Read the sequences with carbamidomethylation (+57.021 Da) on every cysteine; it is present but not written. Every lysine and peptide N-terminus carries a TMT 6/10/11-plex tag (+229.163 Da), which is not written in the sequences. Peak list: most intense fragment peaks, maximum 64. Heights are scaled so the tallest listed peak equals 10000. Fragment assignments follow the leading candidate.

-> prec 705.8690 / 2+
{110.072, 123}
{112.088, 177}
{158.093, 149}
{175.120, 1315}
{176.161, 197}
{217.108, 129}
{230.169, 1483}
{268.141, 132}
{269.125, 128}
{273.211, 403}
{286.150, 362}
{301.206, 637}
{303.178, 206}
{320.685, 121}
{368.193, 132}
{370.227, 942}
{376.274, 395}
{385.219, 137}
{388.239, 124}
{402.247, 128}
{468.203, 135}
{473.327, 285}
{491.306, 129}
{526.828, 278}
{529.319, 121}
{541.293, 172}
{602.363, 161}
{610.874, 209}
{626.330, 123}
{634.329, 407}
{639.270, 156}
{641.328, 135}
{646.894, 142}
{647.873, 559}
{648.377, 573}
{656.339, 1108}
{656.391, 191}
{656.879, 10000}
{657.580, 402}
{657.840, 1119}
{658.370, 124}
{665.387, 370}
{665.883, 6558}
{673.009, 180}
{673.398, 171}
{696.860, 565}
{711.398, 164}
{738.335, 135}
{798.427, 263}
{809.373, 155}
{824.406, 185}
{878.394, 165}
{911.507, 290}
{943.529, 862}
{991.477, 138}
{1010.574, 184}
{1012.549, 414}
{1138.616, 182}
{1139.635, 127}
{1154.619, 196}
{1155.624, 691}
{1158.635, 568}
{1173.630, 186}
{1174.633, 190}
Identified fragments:
ion	m/z
y1 +R	175.120
y2 +Q	303.178
y3 +V	402.247
y5 +SL	602.363
y6 +A	673.398
y9 +GNV	943.529
b1 +A	301.206
b2 +S(+79.97)	468.203
b4 +GN	639.270
b5 +V	738.335
b6 +A	809.373
y1-NH3	158.093
y2-NH3	286.150
y3-NH3	385.219
y10-H3PO4	1012.549
b2-H3PO4	370.227
b4-H3PO4	541.293
b6-H3PO4	711.398
b7-H3PO4	798.427
b7-H2O	878.394
b8-H3PO4	911.507
b8-H2O	991.477
b9-H3PO4	1010.574
a1	273.211
precursor-H3PO4++	656.879
precursor-H2O++	696.860
Imm-R-NH3	112.088
cleaved tag	230.169
Candidate peptides:
* AS(+79.97)GNVASLVQR [high, 99%]
Mods: phosphorylation on S2; Molecular formula: C53[13C]4H101N17[15N]O21P; Theoretical neutral mass: 1409.7231 Da; Bond coverage: 8 of 10; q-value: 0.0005; Source protein: CD2-associated protein (cd2ap, F1R1N9); Protein positions: 87-97; Taxon: Danio rerio; Order taken from the database: G3-N4, S7-L8

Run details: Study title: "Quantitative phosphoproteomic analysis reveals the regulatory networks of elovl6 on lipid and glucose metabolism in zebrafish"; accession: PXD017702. Species sampled: Danio rerio. Sample details: material: liver; extract: IMAC phosphopeptide enrichment; tmt mix: wild type and elovl6 knockout livers. Digestion protease: trypsin. The peptide ions were fragmented by HCD; the mass spectrometer was Q Exactive Plus.